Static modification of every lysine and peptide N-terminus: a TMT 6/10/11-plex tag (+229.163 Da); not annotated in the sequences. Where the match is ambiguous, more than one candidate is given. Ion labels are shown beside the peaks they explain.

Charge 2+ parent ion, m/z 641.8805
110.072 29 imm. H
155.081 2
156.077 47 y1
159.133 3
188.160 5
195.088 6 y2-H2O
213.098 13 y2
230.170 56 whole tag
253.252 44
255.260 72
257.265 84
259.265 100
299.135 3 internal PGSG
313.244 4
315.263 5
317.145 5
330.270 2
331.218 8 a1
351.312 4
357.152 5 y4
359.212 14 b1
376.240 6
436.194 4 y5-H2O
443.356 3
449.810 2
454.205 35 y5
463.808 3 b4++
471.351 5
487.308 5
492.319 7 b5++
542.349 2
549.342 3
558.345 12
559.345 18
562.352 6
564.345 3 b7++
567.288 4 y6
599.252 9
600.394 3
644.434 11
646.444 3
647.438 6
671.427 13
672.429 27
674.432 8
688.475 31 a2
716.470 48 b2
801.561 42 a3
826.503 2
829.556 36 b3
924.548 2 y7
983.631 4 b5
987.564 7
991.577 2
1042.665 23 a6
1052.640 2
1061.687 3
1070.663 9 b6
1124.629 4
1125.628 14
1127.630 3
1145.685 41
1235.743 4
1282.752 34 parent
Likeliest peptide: EKLPGSGH (confident)
Formula: C51[13C]8H97N13[15N]2O16; Theoretical neutral mass: 1281.7447 Da; Share of listed intensity explained: 46%; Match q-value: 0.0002; Protein match: Dehydrin (KIW84_011009, A0A9D4YMF5); Residues: 317-324; Species: Pisum sativum; Residues the ladder does not order: none

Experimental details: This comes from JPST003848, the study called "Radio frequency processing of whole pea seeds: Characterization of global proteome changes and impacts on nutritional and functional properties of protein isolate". The origin of the sample is Lathyrus oleraceus subsp. oleraceus. The sample: material: seed protein isolate. Proteins were cut into peptides with trypsin. Instrument: Q Exactive.